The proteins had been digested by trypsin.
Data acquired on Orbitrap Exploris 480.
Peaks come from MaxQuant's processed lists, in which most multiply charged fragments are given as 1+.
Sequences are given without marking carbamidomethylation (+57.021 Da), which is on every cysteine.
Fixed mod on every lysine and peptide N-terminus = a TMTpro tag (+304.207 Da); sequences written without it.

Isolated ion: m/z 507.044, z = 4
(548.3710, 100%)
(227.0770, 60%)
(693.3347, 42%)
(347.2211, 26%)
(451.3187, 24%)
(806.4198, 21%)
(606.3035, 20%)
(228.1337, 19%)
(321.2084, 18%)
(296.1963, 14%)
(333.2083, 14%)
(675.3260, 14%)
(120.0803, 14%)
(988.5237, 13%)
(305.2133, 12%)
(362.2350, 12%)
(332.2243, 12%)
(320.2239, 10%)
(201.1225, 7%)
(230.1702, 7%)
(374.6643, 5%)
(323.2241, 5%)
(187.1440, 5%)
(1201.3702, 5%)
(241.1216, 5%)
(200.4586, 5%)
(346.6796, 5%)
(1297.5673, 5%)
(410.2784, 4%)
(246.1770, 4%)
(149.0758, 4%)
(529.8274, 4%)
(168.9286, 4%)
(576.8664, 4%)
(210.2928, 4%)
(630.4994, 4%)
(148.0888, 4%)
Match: GEDSLLSIVQMPK, probability 99%
Modified residues: only the fixed ones
Chemical formula: C77[13C]14H155N17[15N]4O27S
Cleavages seen: 6 of 12
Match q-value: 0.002
Residues the ladder does not order: E2-D3, L6-M11
Marked peaks:
(548.3710, 100%) [y2]
(227.0770, 60%) [none]
(693.3347, 42%) [b4]
(347.2211, 26%) [none]
(451.3187, 24%) [y1]
(806.4198, 21%) [b5]
(606.3035, 20%) [b3]
(228.1337, 19%) [internal VQ]
(321.2084, 18%) [none]
(296.1963, 14%) [none]
(333.2083, 14%) [none]
(675.3260, 14%) [b4-H2O]
(120.0803, 14%) [none]
(988.5237, 13%) [b7-H2O]
(305.2133, 12%) [cleaved tag]
(362.2350, 12%) [b1]
(332.2243, 12%) [none]
(320.2239, 10%) [none]
(201.1225, 7%) [internal SL]
(230.1702, 7%) [none]
(374.6643, 5%) [none]
(323.2241, 5%) [none]
(187.1440, 5%) [none]
(1201.3702, 5%) [none]
(241.1216, 5%) [none]
(200.4586, 5%) [none]
(346.6796, 5%) [none]
(1297.5673, 5%) [none]
(410.2784, 4%) [none]
(246.1770, 4%) [none]
(149.0758, 4%) [none]
(529.8274, 4%) [none]
(168.9286, 4%) [none]
(576.8664, 4%) [none]
(210.2928, 4%) [none]
(630.4994, 4%) [none]
(148.0888, 4%) [none]